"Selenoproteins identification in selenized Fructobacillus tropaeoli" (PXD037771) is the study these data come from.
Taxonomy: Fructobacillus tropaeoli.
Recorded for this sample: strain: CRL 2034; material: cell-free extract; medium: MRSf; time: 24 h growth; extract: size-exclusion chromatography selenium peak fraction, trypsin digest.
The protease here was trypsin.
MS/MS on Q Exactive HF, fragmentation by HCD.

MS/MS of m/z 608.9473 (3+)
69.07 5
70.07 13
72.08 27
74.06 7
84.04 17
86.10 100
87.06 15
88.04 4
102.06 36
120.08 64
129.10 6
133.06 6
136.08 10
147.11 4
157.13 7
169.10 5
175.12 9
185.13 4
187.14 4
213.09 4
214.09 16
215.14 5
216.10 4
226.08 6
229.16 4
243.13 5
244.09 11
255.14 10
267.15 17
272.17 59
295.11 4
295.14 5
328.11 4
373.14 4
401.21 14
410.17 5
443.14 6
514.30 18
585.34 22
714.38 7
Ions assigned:
mz,ion
175.12,y1
272.17,y2
401.21,y3
514.30,y4
585.34,y5
714.38,y6
295.14,b2
410.17,b3
255.14,y2-NH3
267.15,a2
157.13,int(AL-CO)
185.13,int(AL)
187.14,int(TI-CO)
215.14,int(TI)
216.10,int(NE-CO)
226.08,int(NE-H2O)
243.13,int(LE)
244.09,int(NE)
373.14,int(NEE)
70.07,imm. P
74.06,imm. T
84.04,imm. E-H2O
86.10,imm. L/I
87.06,imm. N
88.04,imm. D
102.06,imm. E
120.08,imm. F
Peptide matches:
1. FFDDETINEEALEPR | near certain
Formula: C80H117N19O30; Theoretical neutral mass: 1823.8214 Da; Matched intensity: 83%; Cleavages seen: 8 of 14; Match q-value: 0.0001; Protein: Translation initiation factor IF-2 (infB, A0ABM9MM95); Protein positions: 309-323; Protein's organism: Fructobacillus tropaeoli; Residues whose order the peaks leave open: D4-E9